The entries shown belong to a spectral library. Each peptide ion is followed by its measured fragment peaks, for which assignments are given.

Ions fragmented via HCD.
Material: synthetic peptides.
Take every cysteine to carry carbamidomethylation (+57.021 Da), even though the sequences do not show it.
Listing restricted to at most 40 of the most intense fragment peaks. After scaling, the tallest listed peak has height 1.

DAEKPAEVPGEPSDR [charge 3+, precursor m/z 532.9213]
#1 129.103(0.01)
#2 155.082(0.01) int PG
#3 175.119(0.01) y1
#4 187.071(0.01) b2
#5 237.619(0.03) y4²⁺
#6 256.130(0.01)
#7 284.124(0.07) int PGE
#8 301.187(0.01)
#9 370.172(0.01) y7-H2O²⁺
#10 371.175(0.04) b7²⁺
#11 379.177(1.00) y7²⁺
#12 397.208(0.01) int PAEV
#13 406.712(0.01)
#14 420.709(0.03) b8²⁺
#15 428.712(0.03) y8²⁺
#16 474.231(0.15) y4
#17 525.304(0.04)
#18 529.310(0.01)
#19 562.268(0.01) b11²⁺
#20 603.274(0.02) y5
#21 654.347(0.02)
#22 660.295(0.08) y6
#23 705.846(0.01) y13²⁺
#24 741.342(0.21) b7
#25 757.348(0.27) y7
#26 822.400(0.02) b8-H2O
#27 840.410(0.30) b8
Conf.: 99%

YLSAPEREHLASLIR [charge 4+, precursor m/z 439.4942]
#1 129.102(0.01)
#2 131.082(0.04) int SA-CO
#3 136.076(0.27) Y immonium
#4 147.044(0.01)
#5 159.076(0.03) int SA
#6 173.129(0.01) int LS-CO
#7 201.124(0.01) int LS
#8 249.160(0.30) a2
#9 277.155(0.08) b2
#10 390.194(0.01)
#11 399.541(0.01) b10³⁺
#12 404.191(0.03)
#13 417.215(0.02) b4-H2O
#14 421.238(0.02)
#15 423.217(0.01) b11³⁺
#16 430.741(0.01)
#17 434.992(0.04) precursor-H2O⁴⁺
#18 435.242(0.07) precursor-NH3⁴⁺
#19 446.735(0.02)
#20 460.733(0.05)
#21 464.597(0.05) y12³⁺
#22 487.606(0.02)
#23 488.322(0.08) y4
#24 493.607(1.00) y13³⁺
#25 496.253(0.03)
#26 517.273(0.01)
#27 525.300(0.02)
#28 528.265(0.02)
#29 531.302(0.34) y14³⁺
#30 542.261(0.03) b9²⁺
#31 552.795(0.01)
#32 559.357(0.08) y5
#33 660.873(0.23) y11²⁺
#34 672.442(0.02) y6
#35 696.392(0.03) y12²⁺
#36 739.909(0.04) y13²⁺
#37 807.368(0.01)
Conf.: 99%

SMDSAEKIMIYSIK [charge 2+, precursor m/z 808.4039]
#1 129.102(0.14) y1-H2O
#2 147.112(0.13) y1
#3 268.126(0.08)
#4 347.228(0.13) y3
#5 492.179(0.08) b5
#6 510.293(0.16) y4
#7 556.297(0.11)
#8 621.228(0.09) b6
#9 631.322(0.19)
#10 641.856(0.27) y11²⁺
#11 669.812(0.10) b12-H2O²⁺
#12 699.373(0.31) y12²⁺
#13 714.899(0.08)
#14 719.363(0.13)
#15 735.373(0.16)
#16 754.415(0.17) y6
#17 756.419(0.21)
#18 776.910(0.12)
#19 777.392(0.11)
#20 779.897(0.19)
#21 785.932(0.26)
#22 786.423(0.17)
#23 786.906(0.19)
#24 790.389(0.11)
#25 790.905(0.11)
#26 798.906(0.36)
#27 799.406(1.00) precursor-H2O²⁺
#28 804.377(0.09)
#29 861.459(0.67)
#30 862.402(0.13) b8
#31 867.498(0.11) y7
#32 984.516(0.44)
#33 995.601(0.15) y8
#34 1088.589(0.14)
#35 1106.527(0.11) b10
#36 1124.651(0.12) y9
#37 1131.592(0.08)
#38 1202.628(0.12)
#39 1269.599(0.12) b11
#40 1469.705(0.08) b13
Conf.: 99%

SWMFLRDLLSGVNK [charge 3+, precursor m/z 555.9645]
#1 115.050(0.01)
#2 129.102(0.01) y1-H2O
#3 132.080(0.01)
#4 173.129(0.01) int LS-CO
#5 187.086(0.04)
#6 201.122(0.02) int LS
#7 246.124(0.20) a2
#8 261.157(0.01) y2
#9 274.118(0.35) b2
#10 309.186(0.01) y6²⁺
#11 405.159(0.04) b3
#12 417.246(0.02) y4
#13 468.721(0.02) b7²⁺
#14 501.287(0.02) y9²⁺
#15 504.277(0.13) y5
#16 511.269(0.06)
#17 525.268(0.03) b8²⁺
#18 526.954(0.02) y13³⁺
#19 549.963(0.04) precursor-H2O³⁺
#20 550.297(0.04) precursor-H2O³⁺+i
#21 557.832(0.07) y10²⁺
#22 567.812(0.01)
#23 568.311(0.01)
#24 581.808(0.02) b9²⁺
#25 617.363(0.06) y6
#26 631.366(0.29) y11²⁺
#27 683.361(0.02)
#28 687.877(0.02) y12-H2O²⁺
#29 688.380(0.02) y12-NH3²⁺
#30 696.887(1.00) y12²⁺
#31 732.900(0.02)
#32 733.401(0.03)
#33 783.422(0.01)
#34 784.414(0.02)
#35 789.928(0.02) y13²⁺
#36 845.473(0.01) y8
#37 936.444(0.01) b7
#38 1049.521(0.03) b8
Conf.: 99%